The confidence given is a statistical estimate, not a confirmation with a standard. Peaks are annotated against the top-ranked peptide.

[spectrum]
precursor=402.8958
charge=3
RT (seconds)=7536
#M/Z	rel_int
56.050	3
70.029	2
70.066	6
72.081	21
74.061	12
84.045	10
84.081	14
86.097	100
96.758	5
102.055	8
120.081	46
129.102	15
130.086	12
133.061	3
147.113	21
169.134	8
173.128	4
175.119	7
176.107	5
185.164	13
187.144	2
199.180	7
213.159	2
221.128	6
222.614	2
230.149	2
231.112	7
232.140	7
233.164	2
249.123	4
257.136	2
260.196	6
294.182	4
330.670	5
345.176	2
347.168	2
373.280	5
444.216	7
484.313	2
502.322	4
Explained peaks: 86.097 L/I immonium | 120.081 F immonium | 147.113 y1 | 72.081 V immonium | 129.102 y1-H2O | 84.081 K-NH3 immonium | 74.061 y1^2 | 130.086 y1-NH3 | 84.045 E-H2O immonium | 102.055 E immonium | 260.196 y2 | 373.280 y3 | 502.322 y4 | 484.313 y4-H2O | 345.176 b3 | 230.149 b2 | 187.144 y3^2
First choice: TKDVNFELIK
Match confidence: confident, 98%
Close rivals: none
Molecular formula: C55H91N13O17
Error: -0.0 ppm
Intensity explained: 71%
Bonds covered: 6 of 9
Protein match: T-complex protein 1 subunit epsilon (TRIADDRAFT_37252, B3RQ14)
Residues: 202-211

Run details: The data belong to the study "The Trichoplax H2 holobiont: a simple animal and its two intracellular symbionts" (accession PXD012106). The sample was prepared from Trichoplax sp. H2. Sample details: material: whole animals. Protease for the digest: trypsin. The spectra come from Q Exactive, and fragmentation was by HCD.